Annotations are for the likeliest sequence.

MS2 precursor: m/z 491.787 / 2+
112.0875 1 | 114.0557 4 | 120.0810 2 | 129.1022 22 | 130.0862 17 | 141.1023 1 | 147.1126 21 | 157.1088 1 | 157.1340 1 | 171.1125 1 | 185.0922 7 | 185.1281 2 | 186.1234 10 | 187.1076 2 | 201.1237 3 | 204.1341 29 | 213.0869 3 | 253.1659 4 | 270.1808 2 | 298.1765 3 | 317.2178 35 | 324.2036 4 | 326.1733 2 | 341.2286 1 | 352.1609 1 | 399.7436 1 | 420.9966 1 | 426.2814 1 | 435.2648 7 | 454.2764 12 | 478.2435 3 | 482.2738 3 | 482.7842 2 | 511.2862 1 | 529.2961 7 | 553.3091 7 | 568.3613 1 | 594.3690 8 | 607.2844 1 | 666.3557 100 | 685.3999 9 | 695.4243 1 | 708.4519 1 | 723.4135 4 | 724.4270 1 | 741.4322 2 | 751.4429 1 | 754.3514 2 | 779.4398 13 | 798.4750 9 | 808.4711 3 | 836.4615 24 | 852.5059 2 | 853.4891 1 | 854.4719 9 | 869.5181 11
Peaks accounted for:
y1 +K	147.11
y2 +G	204.13
y3 +L	317.22
y5 +PD	529.30
y6 +R	685.40
y7 +L	798.48
y7 2+	399.74
y8 +A	869.52
y8 2+	435.26
b1 +(ac)-A	114.06
b2 +A	185.09
b3 +L	298.18
b4 +R	454.28
b6 +PD	666.36
b7 +L	779.44
b8 +G	836.46
y1-H2O	129.10
y1-NH3	130.09
y2-H2O	186.12
y2-NH3	187.11
y5-H2O	511.29
a3	270.18
a4	426.28
a7	751.44
a8	808.47
precursor-H2O 2+	482.78
int(AL-CO)	157.13
int(LG)	171.11
int(AL)	185.13
int(PD)	213.09
int(PDL)	326.17
int(ALR)	341.23
int(LRPD)	482.27
imm. R-NH3	112.09
Plausible peptides:
1. (ac)-AALRPDLGK, 99%
Modified residues: acetylation on the N-terminus
Monoisotopic mass: 981.5607 Da
Bonds covered: 7 of 8
Species: Homo sapiens

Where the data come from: The sample material stems from Homo sapiens. The peptide ions were fragmented by HCD.